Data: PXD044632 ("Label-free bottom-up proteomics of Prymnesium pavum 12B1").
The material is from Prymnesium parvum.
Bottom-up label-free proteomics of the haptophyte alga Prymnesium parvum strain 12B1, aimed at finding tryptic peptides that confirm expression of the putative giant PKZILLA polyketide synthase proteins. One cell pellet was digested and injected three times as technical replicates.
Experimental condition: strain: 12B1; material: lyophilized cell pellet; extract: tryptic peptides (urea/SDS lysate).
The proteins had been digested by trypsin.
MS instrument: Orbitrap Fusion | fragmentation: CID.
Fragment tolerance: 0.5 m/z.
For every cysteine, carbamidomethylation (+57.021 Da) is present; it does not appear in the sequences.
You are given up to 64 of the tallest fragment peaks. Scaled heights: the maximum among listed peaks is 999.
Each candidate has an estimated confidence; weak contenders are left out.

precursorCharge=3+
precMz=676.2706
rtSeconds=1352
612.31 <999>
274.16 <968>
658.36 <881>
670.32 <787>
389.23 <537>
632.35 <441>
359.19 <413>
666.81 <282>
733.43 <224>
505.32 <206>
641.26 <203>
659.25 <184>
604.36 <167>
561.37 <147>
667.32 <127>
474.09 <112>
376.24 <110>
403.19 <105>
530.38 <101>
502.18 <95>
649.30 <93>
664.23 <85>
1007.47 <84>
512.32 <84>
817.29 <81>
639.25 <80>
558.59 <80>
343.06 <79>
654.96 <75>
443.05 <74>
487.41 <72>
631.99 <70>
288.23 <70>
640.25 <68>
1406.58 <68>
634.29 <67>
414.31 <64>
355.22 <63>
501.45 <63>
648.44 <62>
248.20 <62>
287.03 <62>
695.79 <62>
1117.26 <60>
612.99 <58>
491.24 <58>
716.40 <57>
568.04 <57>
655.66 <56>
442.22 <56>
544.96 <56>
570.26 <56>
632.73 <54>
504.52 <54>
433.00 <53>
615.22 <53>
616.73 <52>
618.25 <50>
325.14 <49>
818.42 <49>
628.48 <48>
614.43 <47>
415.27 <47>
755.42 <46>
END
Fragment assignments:
y2	248.20
y4	376.24
y5	505.32
y6	604.36
y7	733.43
y9	1007.47
y9++	504.52
b4	491.24
y4-NH3	359.19
y7-NH3	716.40
b4-NH3	474.09
b13-H2O++	817.29
b8-NH3++ or b8-H2O++	502.18
precursor-H2O+++	670.32
Proposed sequence: QSDCEREDNCEVEGATK 99%
PTMs: only the fixed ones; Chemical formula: C76H123N25O36S2; Monoisotopic mass: 2025.8004 Da; Explained intensity: 25%; Backbone bonds with an ion: 7 of 16; From protein: Uncharacterized protein (AB1Y20_017432, A0AB34JPD3); Taxon: Prymnesium parvum